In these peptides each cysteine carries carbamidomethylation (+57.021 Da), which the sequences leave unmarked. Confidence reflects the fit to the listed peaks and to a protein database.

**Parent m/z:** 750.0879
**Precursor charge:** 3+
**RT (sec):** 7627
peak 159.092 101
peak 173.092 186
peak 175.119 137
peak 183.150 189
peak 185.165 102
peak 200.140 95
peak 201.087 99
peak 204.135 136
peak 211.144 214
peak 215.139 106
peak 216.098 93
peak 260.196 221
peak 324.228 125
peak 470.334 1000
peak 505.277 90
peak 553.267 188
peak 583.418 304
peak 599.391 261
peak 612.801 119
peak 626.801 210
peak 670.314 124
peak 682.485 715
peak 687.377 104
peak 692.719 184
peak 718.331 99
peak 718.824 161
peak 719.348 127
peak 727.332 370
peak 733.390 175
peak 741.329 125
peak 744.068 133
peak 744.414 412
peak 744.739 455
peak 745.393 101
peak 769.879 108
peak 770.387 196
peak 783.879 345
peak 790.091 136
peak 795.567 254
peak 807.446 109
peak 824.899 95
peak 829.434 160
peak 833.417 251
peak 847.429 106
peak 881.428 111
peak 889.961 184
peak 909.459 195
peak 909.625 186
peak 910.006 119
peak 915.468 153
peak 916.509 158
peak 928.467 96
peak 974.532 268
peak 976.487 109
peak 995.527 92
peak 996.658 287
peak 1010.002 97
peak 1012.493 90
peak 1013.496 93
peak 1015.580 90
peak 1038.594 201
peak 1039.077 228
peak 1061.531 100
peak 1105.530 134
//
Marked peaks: 260.196 -> y2 +IK, 470.334 -> y4 +PL, 583.418 -> y5 +I, 682.485 -> y6 +V, 795.567 -> y7 +I, 909.625 -> y8 +N, 996.658 -> y9 +S, 910.006 -> y15 2+, 974.532 -> y16 2+ +E, 1038.594 -> y17 2+ +K, 692.719 -> y17 3+, 173.092 -> b2 +AT, 976.487 -> b8, 1105.530 -> b9 +E, 553.267 -> b9 2+, 626.801 -> b10 2+ +F, 670.314 -> b11 2+ +S, 727.332 -> b12 2+ +N, 783.879 -> b13 2+ +I, 833.417 -> b14 2+ +V, 889.961 -> b15 2+ +I, 718.331 -> b12-H2O 2+, 718.824 -> b12-NH3 2+, 824.899 -> b14-NH3 2+, 744.068 -> prec-H2O 3+, 744.414 -> prec-NH3 3+, 183.150 -> int IP-CO, 211.144 -> int IP, 324.228 -> int IPL
Top hit: ATKEDRFQEFSNIVIPLIK
Conf.: 99%
Modified residues: none | Chemical formula: C103H166N26O30 | Bonds covered: 12 of 18 | Organism: Homo sapiens | Measured neutral mass: 2247.242 Da

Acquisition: The sample material stems from Homo sapiens. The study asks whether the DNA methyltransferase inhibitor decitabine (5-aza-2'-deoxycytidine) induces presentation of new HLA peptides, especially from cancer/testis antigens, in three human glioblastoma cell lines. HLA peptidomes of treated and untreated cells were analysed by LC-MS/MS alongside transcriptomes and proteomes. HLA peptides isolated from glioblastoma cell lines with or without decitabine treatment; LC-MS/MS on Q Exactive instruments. Sample details: material: glioblastoma cell line cells. Fragmented by HCD.